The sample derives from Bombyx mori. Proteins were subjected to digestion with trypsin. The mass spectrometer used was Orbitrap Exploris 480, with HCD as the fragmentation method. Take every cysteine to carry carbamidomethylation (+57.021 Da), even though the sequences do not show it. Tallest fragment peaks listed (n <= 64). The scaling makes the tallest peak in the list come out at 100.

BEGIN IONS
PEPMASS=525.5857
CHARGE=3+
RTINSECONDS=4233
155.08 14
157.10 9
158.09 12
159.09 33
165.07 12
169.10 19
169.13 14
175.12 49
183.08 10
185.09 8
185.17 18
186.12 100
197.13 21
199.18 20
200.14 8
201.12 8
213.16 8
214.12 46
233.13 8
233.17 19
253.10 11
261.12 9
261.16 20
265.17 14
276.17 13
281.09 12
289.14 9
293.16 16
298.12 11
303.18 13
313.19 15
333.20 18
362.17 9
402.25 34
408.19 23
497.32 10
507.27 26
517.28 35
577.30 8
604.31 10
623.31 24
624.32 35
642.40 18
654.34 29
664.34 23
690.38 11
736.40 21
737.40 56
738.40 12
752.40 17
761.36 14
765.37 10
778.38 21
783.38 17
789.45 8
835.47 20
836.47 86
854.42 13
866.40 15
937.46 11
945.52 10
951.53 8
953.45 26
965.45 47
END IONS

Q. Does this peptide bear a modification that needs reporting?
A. No modification to report.

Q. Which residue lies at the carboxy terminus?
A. R (arginine).

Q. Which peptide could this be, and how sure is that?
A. CKPYTFNFDVQR
How sure: almost certain, 99%

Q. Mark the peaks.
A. y(1)+ at 175.12, y(2)+ at 303.18, y(3)+ at 402.25, y(4)+ at 517.28, y(5)+ at 664.34, y(6)+ at 778.38, b(2)+ at 289.14, y(1)-NH3+ at 158.09, y(6)-NH3+ at 761.36

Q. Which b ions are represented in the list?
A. b2.

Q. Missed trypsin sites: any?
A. There are none.

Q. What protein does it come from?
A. Laminin subunit alpha (A0A8R2LYW9), residues 1449 to 1460.